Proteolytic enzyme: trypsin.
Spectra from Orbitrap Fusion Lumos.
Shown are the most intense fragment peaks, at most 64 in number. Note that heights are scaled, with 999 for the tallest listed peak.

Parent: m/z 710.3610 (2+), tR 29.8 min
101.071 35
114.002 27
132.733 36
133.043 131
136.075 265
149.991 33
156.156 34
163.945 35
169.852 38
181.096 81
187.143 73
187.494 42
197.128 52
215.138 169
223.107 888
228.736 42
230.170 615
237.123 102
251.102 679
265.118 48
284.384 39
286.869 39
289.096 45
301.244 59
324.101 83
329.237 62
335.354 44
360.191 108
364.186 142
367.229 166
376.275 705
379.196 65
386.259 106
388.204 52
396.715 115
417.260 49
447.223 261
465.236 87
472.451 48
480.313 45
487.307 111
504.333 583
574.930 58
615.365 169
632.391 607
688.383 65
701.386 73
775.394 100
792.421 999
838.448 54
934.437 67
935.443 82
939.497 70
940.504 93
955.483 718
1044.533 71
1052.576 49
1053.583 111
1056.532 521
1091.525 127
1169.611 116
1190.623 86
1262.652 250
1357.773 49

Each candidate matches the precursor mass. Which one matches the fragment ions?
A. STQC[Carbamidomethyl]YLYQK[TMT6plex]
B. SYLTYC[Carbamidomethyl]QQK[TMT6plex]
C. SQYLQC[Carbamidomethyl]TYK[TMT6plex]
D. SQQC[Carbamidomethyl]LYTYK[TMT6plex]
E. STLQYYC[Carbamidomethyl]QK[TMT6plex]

The answer is B. The b and y ions that match come to 2 for A, 11 for B, 1 for C, 1 for D and 2 for E.

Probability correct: 99%
Interpreted peaks:
  101.071 imm(Q)
  133.043 imm(C(cam))
  136.075 imm(Y)
  187.143 int. LT-CO
  197.128 int. LT-H2O
  215.138 int. LT
  223.107 a2
  230.170 whole tag
  237.123 int. TY-CO
  251.102 b2
  265.118 int. TY
  289.096 int. C[Carbamidomethyl]Q
  324.101 int. YC[Carbamidomethyl]
  364.186 b3
  376.275 y1
  388.204 y4-NH3^2+
  396.715 y4^2+
  447.223 b4-H2O
  465.236 b4
  487.307 y2-NH3
  504.333 y2
  615.365 y3-NH3
  632.391 y3
  775.394 y4-NH3
  792.421 y4
  955.483 y5
  1056.532 y6
  1169.611 y7